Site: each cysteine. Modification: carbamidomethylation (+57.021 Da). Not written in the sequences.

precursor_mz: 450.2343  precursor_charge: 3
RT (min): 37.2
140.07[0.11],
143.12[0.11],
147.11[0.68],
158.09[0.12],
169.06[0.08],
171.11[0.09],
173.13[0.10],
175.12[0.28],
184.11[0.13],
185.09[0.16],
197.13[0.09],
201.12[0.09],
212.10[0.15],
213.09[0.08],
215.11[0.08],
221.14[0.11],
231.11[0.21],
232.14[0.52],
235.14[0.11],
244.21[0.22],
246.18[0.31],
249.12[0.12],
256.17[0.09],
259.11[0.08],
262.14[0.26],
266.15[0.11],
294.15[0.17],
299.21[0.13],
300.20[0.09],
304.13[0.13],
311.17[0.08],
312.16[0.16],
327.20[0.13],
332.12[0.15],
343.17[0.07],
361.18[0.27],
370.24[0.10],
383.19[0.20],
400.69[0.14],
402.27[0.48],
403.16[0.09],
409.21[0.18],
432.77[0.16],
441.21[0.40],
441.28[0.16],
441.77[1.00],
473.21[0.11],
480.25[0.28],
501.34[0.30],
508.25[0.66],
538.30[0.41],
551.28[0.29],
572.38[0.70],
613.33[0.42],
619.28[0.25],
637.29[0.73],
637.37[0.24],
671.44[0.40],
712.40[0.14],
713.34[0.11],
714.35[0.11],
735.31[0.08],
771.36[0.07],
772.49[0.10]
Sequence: KAVAAN(deam)GVEFEGR
Estimated confidence: 95%
Precursor error: +2.1 ppm | Bond coverage: 9 of 12 | Protein: Enhancer binding protein-2, putative (EHI_182670, C4LV48) | Residues: 56-68 | Precursor neutral mass: 1347.681 Da | Residues whose order the peaks leave open: K1-V3, N6-G7
Peak labels: 637.29 [y(5)], 508.25 [y(4)], 232.14 [y(2)], 613.33 [b(7)], 538.30 [b(6)-H2O], 175.12 [y(1)], 361.18 [y(3)], 619.28 [y(5)-H2O], 441.28 [b(5)], 712.40 [b(8)], 299.21 [b(3)], 158.09 [y(1)-NH3], 221.14 [b(5)^2], 370.24 [b(4)], 215.11 [y(2)-NH3], 343.17 [y(3)-H2O]

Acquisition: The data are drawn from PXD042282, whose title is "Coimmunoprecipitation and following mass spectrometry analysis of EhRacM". This one is from Entamoeba histolytica HM-1:IMSS. The sample: strain: HM-1:IMSS; material: trophozoites; genotype: HA-EhRacM overexpression; treatment: DSP crosslinking; medium: BIS medium; extract: anti-HA co-immunoprecipitation eluate. Protease for the digest: trypsin. MS instrument: Orbitrap Fusion Lumos.